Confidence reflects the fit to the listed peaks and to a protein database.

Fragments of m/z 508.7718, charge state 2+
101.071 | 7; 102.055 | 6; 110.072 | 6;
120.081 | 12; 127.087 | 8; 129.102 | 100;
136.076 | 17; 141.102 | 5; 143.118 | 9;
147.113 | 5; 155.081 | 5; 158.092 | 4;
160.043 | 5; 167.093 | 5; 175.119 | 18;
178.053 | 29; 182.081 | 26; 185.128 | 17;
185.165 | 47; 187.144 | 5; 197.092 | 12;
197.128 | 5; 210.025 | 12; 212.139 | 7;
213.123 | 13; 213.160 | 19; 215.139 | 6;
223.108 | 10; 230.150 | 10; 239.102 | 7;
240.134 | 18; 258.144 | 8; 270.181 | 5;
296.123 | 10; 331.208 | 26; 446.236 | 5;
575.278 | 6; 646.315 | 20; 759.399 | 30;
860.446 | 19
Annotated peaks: Imm-E (102.055), a1 (129.102), y1-NH3 (158.092), y1 (175.119), int(LA) (185.128), int(TL-CO) (187.144), int(TL-H2O) (197.128), int(TL) (215.139), a2 (230.150), b2-H2O (240.134), b2 (258.144), y3 (331.208), y4 (446.236), y5 (575.278), y6 (646.315), y7 (759.399), y8 (860.446)
What it could be:
1) (+57.02)-VTLAEDGVR 90%
Mods: carbamidomethylation on the N-terminus
Chemical formula: C42H73N13O16
Error: -0.8 ppm
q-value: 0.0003

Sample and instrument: Organism(s): Macrostomum lignano. The sample: strain: DV1; material: adhesive footprints. The digest was prepared with trypsin. The mass spectrometer used was Q Exactive, with HCD as the fragmentation method.